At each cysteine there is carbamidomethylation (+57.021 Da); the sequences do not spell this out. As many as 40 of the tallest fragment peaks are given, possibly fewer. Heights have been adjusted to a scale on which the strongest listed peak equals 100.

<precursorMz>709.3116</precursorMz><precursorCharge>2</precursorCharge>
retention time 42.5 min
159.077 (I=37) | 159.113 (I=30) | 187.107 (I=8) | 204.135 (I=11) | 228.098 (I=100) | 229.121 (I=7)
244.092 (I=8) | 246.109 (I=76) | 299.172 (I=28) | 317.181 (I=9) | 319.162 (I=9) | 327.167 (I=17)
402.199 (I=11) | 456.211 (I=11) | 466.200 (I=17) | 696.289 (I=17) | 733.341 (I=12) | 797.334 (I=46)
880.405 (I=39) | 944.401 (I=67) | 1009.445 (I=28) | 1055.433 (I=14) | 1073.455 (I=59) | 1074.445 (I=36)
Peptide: TGSVEFTTEM(ox)DGK, 0.99
Monoisotopic mass: 1416.6079 Da
Precursor mass error: +0.5 ppm
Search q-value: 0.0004
Residues the ladder does not order: T1-G2, T8-E9, G12-K13
Fragment assignments:
159.077 (I=37) = b(2)+ | 159.113 (I=30) = none | 187.107 (I=8) = y(2)-NH3+ | 204.135 (I=11) = y(2)+ | 228.098 (I=100) = b(3)-H2O+ | 229.121 (I=7) = internal-VE
244.092 (I=8) = none | 246.109 (I=76) = b(3)+ | 299.172 (I=28) = none | 317.181 (I=9) = none | 319.162 (I=9) = y(3)+ | 327.167 (I=17) = b(4)-H2O+
402.199 (I=11) = y(4)-CH4SO+ | 456.211 (I=11) = b(5)-H2O+ | 466.200 (I=17) = y(4)+ | 696.289 (I=17) = y(6)+ | 733.341 (I=12) = y(7)-CH4SO+ | 797.334 (I=46) = y(7)+
880.405 (I=39) = y(8)-CH4SO+ | 944.401 (I=67) = y(8)+ | 1009.445 (I=28) = y(9)-CH4SO+ | 1055.433 (I=14) = y(9)-H2O+ | 1073.455 (I=59) = y(9)+ | 1074.445 (I=36) = none

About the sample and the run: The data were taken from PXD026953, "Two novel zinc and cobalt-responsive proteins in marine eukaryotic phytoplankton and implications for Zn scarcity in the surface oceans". The study asks how marine diatoms respond at the proteome level to scarce zinc and cobalt, and identifies two Zn/Co responsive proteins (ZCRP-A and ZCRP-B). In this dataset, Thalassiosira pseudonana cultures grown with added zinc (no cobalt) or with a range of added cobalt (no zinc) were analysed by label-free global proteomics. The sample: organism: Thalassiosira pseudonana; strain: CCMP1335; material: whole cells; treatment: cobalt added (no zinc); time: log phase; medium: EDTA-buffered trace metal seawater medium. Enzyme used for proteolysis: trypsin. These spectra were measured on Q Exactive.